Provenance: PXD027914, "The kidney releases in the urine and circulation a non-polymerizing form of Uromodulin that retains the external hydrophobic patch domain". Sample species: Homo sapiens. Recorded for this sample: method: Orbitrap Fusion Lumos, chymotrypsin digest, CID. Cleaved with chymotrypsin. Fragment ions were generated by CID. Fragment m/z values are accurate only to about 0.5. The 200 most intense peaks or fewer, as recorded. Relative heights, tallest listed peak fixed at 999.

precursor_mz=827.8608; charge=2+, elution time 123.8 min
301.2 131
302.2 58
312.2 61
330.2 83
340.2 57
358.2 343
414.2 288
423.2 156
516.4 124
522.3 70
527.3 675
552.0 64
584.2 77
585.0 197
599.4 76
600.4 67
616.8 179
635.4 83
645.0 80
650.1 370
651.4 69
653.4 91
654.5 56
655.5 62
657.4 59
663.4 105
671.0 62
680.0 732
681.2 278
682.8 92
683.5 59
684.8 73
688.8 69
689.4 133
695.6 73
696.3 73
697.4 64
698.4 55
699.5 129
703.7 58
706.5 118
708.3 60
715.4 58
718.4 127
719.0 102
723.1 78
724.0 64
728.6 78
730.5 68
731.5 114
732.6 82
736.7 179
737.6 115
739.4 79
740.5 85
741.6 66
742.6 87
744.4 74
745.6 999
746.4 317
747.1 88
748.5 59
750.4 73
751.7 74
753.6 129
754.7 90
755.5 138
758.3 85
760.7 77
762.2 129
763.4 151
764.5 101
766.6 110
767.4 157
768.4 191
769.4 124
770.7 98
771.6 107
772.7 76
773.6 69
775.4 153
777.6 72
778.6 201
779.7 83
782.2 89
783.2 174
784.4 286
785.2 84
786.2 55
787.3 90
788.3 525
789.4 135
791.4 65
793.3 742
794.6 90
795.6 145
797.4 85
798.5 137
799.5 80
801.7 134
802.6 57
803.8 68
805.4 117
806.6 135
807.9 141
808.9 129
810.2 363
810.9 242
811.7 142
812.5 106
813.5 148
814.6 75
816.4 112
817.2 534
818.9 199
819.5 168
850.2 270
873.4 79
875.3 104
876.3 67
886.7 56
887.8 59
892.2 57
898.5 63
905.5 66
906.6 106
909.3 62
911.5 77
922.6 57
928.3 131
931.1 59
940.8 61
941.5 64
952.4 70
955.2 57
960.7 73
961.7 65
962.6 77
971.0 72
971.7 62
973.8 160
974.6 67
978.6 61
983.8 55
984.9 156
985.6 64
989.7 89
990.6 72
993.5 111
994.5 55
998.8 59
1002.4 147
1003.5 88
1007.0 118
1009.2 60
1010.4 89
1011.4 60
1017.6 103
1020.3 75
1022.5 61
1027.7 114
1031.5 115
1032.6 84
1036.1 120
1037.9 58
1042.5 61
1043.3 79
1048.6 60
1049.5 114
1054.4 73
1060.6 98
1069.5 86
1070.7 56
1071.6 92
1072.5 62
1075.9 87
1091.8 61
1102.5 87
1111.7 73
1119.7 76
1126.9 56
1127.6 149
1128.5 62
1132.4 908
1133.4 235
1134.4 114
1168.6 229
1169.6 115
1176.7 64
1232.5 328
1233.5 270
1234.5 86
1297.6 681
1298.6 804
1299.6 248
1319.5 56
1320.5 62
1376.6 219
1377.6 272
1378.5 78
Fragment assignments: 1297.6 y11 | 358.2 b4 | 1232.5 b11 | 1233.5 b11 M+1 | 1376.6 b13 | 818.9 precursor-H2O(2+) | 423.2 y4 | 1002.4 b9 | 1071.6 y9 | 653.4 y6 | 1003.5 b9 M+1 | 330.2 a4 | 635.4 y6-H2O | 873.4 b8 | 911.5 y8 | 584.2 b6 | 522.3 y5 | 1072.5 y9 M+1 | 340.2 b4-H2O | 1319.5 b12
Assignment: SNGVPEC[+57.0215]EEMVSGLF
Estimated probability: 80%
Other candidates: another sequence or form, 20%
Measured neutral mass: 1653.707 Da